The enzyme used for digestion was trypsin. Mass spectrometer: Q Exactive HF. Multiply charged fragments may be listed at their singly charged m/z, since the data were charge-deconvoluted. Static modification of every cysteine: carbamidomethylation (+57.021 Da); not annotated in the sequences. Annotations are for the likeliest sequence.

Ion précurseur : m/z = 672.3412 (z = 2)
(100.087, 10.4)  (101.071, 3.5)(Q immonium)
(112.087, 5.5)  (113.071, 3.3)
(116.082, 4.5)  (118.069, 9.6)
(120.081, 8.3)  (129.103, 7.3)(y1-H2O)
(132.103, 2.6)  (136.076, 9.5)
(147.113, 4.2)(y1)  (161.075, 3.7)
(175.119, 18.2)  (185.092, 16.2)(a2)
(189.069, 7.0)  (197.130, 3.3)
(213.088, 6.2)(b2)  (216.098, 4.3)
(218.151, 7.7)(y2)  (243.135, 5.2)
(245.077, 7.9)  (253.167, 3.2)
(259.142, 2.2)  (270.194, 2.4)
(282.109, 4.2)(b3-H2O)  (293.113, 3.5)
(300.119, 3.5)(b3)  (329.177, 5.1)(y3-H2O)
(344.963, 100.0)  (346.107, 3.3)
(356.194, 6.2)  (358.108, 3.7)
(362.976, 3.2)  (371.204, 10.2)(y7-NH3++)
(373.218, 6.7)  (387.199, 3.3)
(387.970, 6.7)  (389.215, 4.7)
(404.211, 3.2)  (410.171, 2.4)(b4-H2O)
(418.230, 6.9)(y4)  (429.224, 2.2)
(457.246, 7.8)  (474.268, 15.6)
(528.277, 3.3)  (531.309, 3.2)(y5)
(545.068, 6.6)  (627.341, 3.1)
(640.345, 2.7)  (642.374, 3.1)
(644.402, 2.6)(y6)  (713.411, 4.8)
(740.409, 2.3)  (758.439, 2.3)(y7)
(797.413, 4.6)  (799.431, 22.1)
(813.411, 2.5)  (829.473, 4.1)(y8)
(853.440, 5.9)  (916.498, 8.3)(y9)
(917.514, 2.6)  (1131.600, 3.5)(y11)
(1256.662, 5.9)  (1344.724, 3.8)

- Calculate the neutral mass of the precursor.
  Computed: 1342.668 Da. Method: (m/z − 1.00728) × 2.

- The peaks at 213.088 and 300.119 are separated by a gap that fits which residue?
  Gap of 87.031 observed, consistent with residue mass 87.032 for serine (S).

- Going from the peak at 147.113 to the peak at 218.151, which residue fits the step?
  The residue mass of alanine (A) is 71.037, which matches the gap of 71.038.

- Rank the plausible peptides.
  DPSQSANLLAEAK
Reliability: secure

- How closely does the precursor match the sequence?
  The error is -3.7 ppm, given a calculated m/z of 672.3437.

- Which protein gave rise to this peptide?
  Immunoglobulin G-binding protein A (spa, P38507, Staphylococcus aureus), residues 190 to 202.

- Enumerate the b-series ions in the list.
  b2 and b3.

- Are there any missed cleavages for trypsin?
  Missed sites: 0.